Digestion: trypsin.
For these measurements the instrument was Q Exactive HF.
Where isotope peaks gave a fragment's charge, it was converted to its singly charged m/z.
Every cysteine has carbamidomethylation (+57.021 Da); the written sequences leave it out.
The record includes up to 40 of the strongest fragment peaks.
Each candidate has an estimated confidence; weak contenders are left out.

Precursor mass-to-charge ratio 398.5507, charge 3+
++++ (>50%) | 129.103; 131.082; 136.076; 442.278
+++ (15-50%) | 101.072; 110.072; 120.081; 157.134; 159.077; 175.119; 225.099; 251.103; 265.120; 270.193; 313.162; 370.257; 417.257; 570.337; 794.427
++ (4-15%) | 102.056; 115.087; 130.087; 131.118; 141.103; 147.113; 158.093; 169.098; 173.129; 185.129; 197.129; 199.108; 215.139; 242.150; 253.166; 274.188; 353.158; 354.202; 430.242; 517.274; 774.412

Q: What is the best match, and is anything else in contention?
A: SALQSHQPVAR
P(correct): 0.99
Competing matches: none in contention

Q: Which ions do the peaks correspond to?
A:
* 175.12 = y1
* 442.28 = y4
* 570.34 = y5
* 354.20 = y6(2+)
* 794.43 = y7
* 159.08 = b2
* 158.09 = y1-NH3
* 131.08 = a2
* 157.13 = internal AL-CO
* 185.13 = internal AL
* 197.13 = internal PV
* 225.10 = internal SH
* 242.15 = internal LQ
* 353.16 = internal QSH
* 101.07 = Imm-Q
* 110.07 = Imm-H

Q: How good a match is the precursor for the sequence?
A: Against the calculated m/z of 398.5510, the error is -0.8 ppm.

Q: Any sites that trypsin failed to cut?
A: There are none.